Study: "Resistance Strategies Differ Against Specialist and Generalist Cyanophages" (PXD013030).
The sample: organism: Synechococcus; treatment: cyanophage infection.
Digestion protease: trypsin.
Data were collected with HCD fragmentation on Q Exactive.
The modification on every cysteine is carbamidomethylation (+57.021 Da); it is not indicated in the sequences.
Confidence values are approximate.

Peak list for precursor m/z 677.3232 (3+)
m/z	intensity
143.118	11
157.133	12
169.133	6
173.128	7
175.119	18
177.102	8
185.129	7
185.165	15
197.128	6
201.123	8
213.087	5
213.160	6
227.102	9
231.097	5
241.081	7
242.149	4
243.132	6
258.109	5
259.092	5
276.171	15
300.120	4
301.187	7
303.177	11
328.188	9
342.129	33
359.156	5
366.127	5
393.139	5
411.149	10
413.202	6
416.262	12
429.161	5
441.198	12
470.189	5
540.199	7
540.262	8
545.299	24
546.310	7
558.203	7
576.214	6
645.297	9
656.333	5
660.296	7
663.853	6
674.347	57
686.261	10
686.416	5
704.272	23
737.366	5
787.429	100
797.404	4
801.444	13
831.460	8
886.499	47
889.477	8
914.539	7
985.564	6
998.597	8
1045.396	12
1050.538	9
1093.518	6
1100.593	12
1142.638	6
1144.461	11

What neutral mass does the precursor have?
It comes to 2028.948 Da, via (m/z − 1.00728) × 3.

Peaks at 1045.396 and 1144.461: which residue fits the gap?
The two peaks differ by 99.065; this matches valine (V), residue mass 99.068.

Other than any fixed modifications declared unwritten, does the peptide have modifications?
No, none to report.

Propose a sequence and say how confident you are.
EESTEQPEDVVIEELQR
Estimated confidence: secure

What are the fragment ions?
175.119 -> y1, 303.177 -> y2, 416.262 -> y3, 545.299 -> y4, 674.347 -> y5, 787.429 -> y6, 886.499 -> y7, 985.564 -> y8, 1100.593 -> y9, 663.853 -> y11^2+, 259.092 -> b2, 576.214 -> b5, 704.272 -> b6, 1045.396 -> b9, 1144.461 -> b10, 656.333 -> y5-18, 241.081 -> b2-18, 429.161 -> b4-18, 558.203 -> b5-18, 686.261 -> b6-18, 231.097 -> a2, 185.165 -> int(VI-28), 213.160 -> int(VI), 227.102 -> int(PE), 242.149 -> int(LQ), 243.132 -> int(IE), 258.109 -> int(EQ), 342.129 -> int(PED), 359.156 -> int(TEQ), 441.198 -> int(PEDV), 470.189 -> int(QPED), 540.262 -> int(PEDVV)

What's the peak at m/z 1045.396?
The peak at m/z 1045.396 comes from b9, that is, the first 9 residues (EESTEQPED), charge 1+.

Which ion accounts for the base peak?
The peak at m/z 787.429 belongs to y6, i.e. the last 6 residues (IEELQR), charge 1+.

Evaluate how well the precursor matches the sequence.
Using the theoretical m/z of 677.3235, one obtains an error of -0.5 ppm.